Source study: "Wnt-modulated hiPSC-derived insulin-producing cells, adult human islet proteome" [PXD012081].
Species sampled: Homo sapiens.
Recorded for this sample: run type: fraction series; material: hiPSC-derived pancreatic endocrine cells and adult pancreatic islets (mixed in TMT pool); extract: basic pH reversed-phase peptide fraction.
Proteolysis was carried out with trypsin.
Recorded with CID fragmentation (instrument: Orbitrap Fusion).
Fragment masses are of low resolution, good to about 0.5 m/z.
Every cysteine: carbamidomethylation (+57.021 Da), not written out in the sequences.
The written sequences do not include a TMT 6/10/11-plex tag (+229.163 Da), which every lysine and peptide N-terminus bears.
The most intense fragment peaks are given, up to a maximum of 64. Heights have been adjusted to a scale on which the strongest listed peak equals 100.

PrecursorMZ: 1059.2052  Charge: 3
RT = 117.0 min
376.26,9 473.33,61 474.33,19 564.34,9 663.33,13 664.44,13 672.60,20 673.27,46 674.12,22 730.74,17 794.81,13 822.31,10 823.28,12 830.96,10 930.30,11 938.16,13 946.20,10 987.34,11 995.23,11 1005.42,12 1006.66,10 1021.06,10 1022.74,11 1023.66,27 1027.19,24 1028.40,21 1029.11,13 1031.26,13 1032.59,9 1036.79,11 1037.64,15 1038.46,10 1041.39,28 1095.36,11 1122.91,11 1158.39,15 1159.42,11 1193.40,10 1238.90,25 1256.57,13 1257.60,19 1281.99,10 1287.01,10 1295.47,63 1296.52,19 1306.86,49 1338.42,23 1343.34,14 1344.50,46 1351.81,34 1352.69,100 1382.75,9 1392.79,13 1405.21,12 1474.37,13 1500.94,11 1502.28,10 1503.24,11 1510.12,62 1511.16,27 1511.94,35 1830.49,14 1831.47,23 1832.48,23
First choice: YNGVFQECCQAEDKGACLLPK picked at isotope +1 - 90%
Modifications: only the fixed ones
Cleavages seen: 12 of 20
Organism: Bos taurus
Order taken from the database: Y1-G3, F5-Q10, E12-D13
Matched peaks: y1 = 376.26, y2 = 473.33, y2 iso1 = 474.33, b3 = 564.34, b4 = 663.33, y8^2 = 673.27, y10^2 = 794.81, y11^2 = 830.96, y7 = 987.34, b15^2 = 1122.91, b16^2 = 1158.39, b17^2 = 1238.90, y17^2 = 1256.57, b18^2 = 1295.47, y8 = 1344.50, b19^2 = 1351.81, y20-H2O^2 = 1382.75